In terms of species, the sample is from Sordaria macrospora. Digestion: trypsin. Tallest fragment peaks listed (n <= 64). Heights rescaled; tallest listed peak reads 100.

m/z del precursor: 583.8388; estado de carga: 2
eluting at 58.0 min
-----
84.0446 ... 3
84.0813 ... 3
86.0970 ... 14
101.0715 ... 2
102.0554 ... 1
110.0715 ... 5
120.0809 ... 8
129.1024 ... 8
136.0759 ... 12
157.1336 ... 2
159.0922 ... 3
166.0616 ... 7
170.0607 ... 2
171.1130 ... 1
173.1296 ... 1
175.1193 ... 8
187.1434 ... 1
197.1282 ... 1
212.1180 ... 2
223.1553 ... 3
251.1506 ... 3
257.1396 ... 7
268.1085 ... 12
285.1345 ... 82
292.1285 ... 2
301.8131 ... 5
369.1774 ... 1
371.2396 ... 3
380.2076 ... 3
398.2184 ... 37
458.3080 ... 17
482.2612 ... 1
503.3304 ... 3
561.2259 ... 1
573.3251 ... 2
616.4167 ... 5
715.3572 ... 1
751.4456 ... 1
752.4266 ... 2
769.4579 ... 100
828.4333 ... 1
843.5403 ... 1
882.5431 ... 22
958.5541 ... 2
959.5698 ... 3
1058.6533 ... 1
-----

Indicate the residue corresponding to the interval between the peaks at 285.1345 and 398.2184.
A gap of 113.0839 fits leucine or isoleucine (L/I), residue mass 113.0841.

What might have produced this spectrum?
FHIPVDGILR
Conf.: very strong

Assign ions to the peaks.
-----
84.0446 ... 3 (unassigned)
84.0813 ... 3 (unassigned)
86.0970 ... 14 (imm(L/I))
101.0715 ... 2 (unassigned)
102.0554 ... 1 (unassigned)
110.0715 ... 5 (imm(H))
120.0809 ... 8 (imm(F))
129.1024 ... 8 (unassigned)
136.0759 ... 12 (unassigned)
157.1336 ... 2 (unassigned)
159.0922 ... 3 (unassigned)
166.0616 ... 7 (unassigned)
170.0607 ... 2 (unassigned)
171.1130 ... 1 (internal GI)
173.1296 ... 1 (unassigned)
175.1193 ... 8 (y(1))
187.1434 ... 1 (unassigned)
197.1282 ... 1 (internal PV)
212.1180 ... 2 (unassigned)
223.1553 ... 3 (internal HI-CO)
251.1506 ... 3 (internal HI)
257.1396 ... 7 (a(2))
268.1085 ... 12 (unassigned)
285.1345 ... 82 (b(2))
292.1285 ... 2 (unassigned)
301.8131 ... 5 (unassigned)
369.1774 ... 1 (internal PVDG)
371.2396 ... 3 (unassigned)
380.2076 ... 3 (b(3)-H2O)
398.2184 ... 37 (b(3))
458.3080 ... 17 (y(4))
482.2612 ... 1 (internal PVDGI)
503.3304 ... 3 (unassigned)
561.2259 ... 1 (unassigned)
573.3251 ... 2 (unassigned)
616.4167 ... 5 (unassigned)
715.3572 ... 1 (unassigned)
751.4456 ... 1 (y(7)-H2O)
752.4266 ... 2 (y(7)-NH3)
769.4579 ... 100 (y(7))
828.4333 ... 1 (unassigned)
843.5403 ... 1 (unassigned)
882.5431 ... 22 (y(8))
958.5541 ... 2 (unassigned)
959.5698 ... 3 (unassigned)
1058.6533 ... 1 (unassigned)
-----

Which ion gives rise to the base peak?
The m/z 769.4579 peak is y(7), meaning the last 7 residues (PVDGILR), charge 1+.